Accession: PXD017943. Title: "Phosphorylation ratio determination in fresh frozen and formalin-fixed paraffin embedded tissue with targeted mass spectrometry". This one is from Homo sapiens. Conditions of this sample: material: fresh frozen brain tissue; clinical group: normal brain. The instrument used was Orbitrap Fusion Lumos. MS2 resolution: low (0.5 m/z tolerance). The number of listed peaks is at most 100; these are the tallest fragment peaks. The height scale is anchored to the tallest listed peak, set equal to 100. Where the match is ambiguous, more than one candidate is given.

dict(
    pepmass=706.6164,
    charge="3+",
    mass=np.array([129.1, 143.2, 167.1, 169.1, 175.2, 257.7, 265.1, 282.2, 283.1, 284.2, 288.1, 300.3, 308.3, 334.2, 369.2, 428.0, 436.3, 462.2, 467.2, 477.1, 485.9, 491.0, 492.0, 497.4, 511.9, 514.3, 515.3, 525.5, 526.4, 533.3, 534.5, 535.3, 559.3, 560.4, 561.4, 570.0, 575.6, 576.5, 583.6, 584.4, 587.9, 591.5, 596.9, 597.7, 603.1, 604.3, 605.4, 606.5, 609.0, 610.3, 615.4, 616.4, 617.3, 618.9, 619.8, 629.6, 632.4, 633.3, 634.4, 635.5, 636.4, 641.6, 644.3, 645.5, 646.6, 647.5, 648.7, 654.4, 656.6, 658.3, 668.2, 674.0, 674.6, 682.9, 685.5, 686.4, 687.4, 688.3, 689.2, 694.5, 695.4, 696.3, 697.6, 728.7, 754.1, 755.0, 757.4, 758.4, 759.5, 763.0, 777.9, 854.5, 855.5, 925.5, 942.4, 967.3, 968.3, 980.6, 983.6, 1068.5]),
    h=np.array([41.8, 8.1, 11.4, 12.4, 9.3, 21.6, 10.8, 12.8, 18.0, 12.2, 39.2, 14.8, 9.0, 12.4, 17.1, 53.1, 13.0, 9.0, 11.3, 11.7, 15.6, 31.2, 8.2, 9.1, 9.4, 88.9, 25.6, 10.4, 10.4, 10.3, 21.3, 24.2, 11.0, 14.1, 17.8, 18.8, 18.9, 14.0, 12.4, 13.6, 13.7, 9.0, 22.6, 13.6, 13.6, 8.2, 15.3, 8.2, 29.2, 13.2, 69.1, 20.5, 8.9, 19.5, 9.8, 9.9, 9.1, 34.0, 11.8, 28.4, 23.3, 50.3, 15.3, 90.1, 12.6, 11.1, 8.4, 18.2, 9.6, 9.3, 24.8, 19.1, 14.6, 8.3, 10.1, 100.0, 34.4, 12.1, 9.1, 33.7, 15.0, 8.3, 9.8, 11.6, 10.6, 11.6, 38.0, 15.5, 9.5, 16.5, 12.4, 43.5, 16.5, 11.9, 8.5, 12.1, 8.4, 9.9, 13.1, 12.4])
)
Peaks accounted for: 175.2 y(1), 288.1 y(2), 514.3 y(4), 615.4 y(5), 686.4 y(6), 757.4 y(7), 854.5 y(8), 428.0 y(8)(2+), 694.5 y(13)(2+), 777.9 y(14)(2+), 467.2 b(4), 491.0 y(10)-H3PO4(2+), 369.2 b(4)-H3PO4, 942.4 b(9)-H3PO4, 632.4 b(12)-H3PO4(2+), 645.5 y(13)-H3PO4(2+) or y(12)(2+), 674.0 parent-H3PO4(3+), 515.3 y(4) iso1, 616.4 y(5) iso1, 687.4 y(6) iso1, 758.4 y(7) iso1, 855.5 y(8) iso1
What it could be:
- GNKS[+79.9663]PS[+79.9663]PPDGS[+79.9663]PAATPEIR	secure
Modifications: phosphorylation on S4, phosphorylation on S6 and phosphorylation on S11
Chemical formula: C79H131N24O38P3
Monoisotopic mass: 2116.8269 Da
Precursor mass error: +0.2 ppm
Intensity explained: 41%
Backbone bonds with an ion: 10 of 18
Protein match: Myc box-dependent-interacting protein 1 (BIN1, O00499)
Residues: 293-311
Taxon: Homo sapiens
Neutral mass: 2116.827 Da